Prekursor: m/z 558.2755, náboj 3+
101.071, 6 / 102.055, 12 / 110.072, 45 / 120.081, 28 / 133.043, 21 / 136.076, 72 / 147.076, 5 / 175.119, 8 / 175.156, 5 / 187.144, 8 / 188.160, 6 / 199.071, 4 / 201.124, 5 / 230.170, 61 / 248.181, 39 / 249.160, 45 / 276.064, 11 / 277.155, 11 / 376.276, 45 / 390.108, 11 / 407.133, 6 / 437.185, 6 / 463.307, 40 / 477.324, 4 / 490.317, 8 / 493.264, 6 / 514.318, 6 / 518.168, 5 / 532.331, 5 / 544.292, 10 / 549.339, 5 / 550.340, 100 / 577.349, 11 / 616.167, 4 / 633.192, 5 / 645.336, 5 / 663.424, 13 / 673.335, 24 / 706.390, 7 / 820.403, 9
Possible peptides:
1. (+229.16)-ANEEFM(+15.99)ESNK(+229.16) - probable
Mods: a TMT 6/10/11-plex tag on the N-terminus, oxidation on M6 and a TMT 6/10/11-plex tag on K10 | Elemental formula: C65[13C]8H115N15[15N]2O25S | Bond coverage: 7 of 9 | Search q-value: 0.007 | Measured neutral mass: 1671.805 Da | Residues whose order the peaks leave open: A1-E3
Identified fragments: {"376.276": "y1", "490.317": "y2", "577.349": "y3", "706.390": "y4", "544.292": "b3", "673.335": "b4", "820.403": "b5", "645.336": "a4", "102.055": "imm(E)", "120.081": "imm(F)", "230.170": "tag ion"}

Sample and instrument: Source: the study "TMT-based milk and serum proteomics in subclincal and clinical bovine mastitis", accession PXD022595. Taxonomy: Bos taurus. Naturally occurring bovine mastitis was studied by quantifying milk and serum proteome changes in healthy cows, cows with subclinical mastitis and cows with clinical mastitis. Samples from individual cows were TMT sixplex labelled together with a pooled internal standard and analysed by shotgun LC-MS/MS; these runs are the serum sets. Conditions of this sample: material: serum. Cleaved with trypsin. Source instrument: Q Exactive.